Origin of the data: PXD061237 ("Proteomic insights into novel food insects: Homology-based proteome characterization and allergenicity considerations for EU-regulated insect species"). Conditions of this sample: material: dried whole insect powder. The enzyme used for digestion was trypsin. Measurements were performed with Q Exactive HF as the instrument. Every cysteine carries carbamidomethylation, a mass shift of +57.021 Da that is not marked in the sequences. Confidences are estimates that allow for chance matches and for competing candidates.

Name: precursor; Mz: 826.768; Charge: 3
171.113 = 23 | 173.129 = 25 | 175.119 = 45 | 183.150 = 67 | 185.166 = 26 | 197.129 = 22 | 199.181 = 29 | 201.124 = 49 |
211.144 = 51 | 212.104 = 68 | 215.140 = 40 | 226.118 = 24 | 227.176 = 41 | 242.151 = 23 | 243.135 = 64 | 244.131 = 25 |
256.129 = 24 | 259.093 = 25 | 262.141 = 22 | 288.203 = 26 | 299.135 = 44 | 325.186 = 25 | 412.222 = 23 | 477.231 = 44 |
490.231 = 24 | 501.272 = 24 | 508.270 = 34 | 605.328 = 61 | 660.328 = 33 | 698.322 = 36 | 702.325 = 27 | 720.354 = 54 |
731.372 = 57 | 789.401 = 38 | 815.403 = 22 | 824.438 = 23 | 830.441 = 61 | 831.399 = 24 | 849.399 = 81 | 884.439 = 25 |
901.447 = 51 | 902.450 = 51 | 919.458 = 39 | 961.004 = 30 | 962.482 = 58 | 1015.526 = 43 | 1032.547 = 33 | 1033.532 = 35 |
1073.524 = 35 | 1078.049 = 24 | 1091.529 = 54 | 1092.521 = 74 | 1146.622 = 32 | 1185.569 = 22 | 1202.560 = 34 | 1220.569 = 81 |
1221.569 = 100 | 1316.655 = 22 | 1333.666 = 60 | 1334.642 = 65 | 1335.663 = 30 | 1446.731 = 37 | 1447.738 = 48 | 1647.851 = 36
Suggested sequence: LPNSFSSVSILLEEIEDKNTDK [0.99]
Modifications: none
Bonds covered: 14 of 21
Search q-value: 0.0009
Protein match: Apolipophorins (Q9U943)
Protein positions: 2191-2212
Neutral mass: 2477.282 Da
Interpreted peaks:
1221.569 y10 iso1
849.399 y7
1220.569 y10
183.150 a2
605.328 y5
1333.666 y11
962.482 y8
1091.529 y9
720.354 y6
902.450 b9-H2O iso1
901.447 b9-H2O
211.144 b2
1447.738 y12 iso1
299.135 int. PNS
477.231 y4
1015.526 b10-NH3
919.458 b9
1446.731 y12
1073.524 y9-H2O
1202.560 y10-H2O
1032.547 b10
244.131 y2-H2O
325.186 b3
831.399 y7-H2O
412.222 b4
815.403 b8-NH3
262.141 y2